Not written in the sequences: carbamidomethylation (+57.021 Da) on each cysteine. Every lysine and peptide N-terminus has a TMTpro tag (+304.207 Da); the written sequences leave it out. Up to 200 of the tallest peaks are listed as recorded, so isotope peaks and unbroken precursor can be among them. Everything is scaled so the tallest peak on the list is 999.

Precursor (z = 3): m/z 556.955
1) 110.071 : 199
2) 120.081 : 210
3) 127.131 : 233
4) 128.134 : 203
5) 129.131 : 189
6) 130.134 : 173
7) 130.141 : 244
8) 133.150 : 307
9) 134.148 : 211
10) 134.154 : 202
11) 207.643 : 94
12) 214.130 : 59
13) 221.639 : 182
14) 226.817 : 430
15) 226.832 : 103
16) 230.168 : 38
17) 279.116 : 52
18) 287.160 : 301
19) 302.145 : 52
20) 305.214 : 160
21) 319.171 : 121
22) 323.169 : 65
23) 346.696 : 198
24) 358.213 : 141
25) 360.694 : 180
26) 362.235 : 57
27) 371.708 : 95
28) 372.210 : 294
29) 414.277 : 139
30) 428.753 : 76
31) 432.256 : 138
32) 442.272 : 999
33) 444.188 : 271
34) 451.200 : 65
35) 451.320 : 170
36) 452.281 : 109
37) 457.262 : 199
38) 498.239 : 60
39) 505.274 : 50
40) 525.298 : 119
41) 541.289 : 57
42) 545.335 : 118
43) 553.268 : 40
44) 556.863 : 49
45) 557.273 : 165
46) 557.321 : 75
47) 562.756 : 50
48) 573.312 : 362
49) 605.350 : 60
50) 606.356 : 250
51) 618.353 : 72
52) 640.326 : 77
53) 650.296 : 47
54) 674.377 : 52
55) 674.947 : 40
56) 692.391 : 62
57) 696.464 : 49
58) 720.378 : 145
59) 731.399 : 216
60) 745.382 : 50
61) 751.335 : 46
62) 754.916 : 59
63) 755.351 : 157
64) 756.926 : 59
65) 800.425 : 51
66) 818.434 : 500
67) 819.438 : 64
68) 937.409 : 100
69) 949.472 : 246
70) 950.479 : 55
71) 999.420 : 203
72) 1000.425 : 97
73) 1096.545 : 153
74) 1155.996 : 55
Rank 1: HMFMSGEILGSR
Assignment confidence: 0.99
Modified residues: only the fixed ones | Chemical formula: C66[13C]7H118N18[15N]2O20S2 | Calculated mass: 1667.8448 Da | Intensity explained: 60% | Bonds covered: 9 of 11 | Protein: Queuine tRNA-ribosyltransferase (tgt, Q6MKZ0) | Protein's organism: Bdellovibrio bacteriovorus | Order not shown by the fragments: G10-R12
Matched peaks:
b1: 442.272
y8: 818.434
b2: 573.312
tag reporter: 133.150
b2++: 287.160
y9: 949.472
tag reporter: 130.141
tag reporter: 127.131
y7: 731.399
tag reporter: 134.148
Imm-F: 120.081
tag reporter: 128.134
tag reporter: 134.154
Imm-H: 110.071
tag reporter: 129.131
b1++: 221.639
b3++: 360.694
tag reporter: 130.134
intact tag: 305.214
y10: 1096.545
b3: 720.378
a1: 414.277
y4: 432.256
y3: 319.171
y5: 545.335
y8 M+1: 819.438
a3: 692.391
b6++: 498.239
y9 M+1: 950.479
y6: 674.377
y3-NH3: 302.145
int. MF: 279.116
y8-H2O: 800.425
b7++: 562.756

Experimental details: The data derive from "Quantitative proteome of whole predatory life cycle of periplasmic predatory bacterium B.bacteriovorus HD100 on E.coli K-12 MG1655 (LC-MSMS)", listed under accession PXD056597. Species sampled: Bdellovibrio bacteriovorus HD100. The sample: strain: HD100 and K-12 MG1655; material: cell pellet; genotype: wild type; medium: Ca/HEPES buffer. Protease for the digest: trypsin. The mass spectrometer used for acquisition was Orbitrap Fusion Lumos.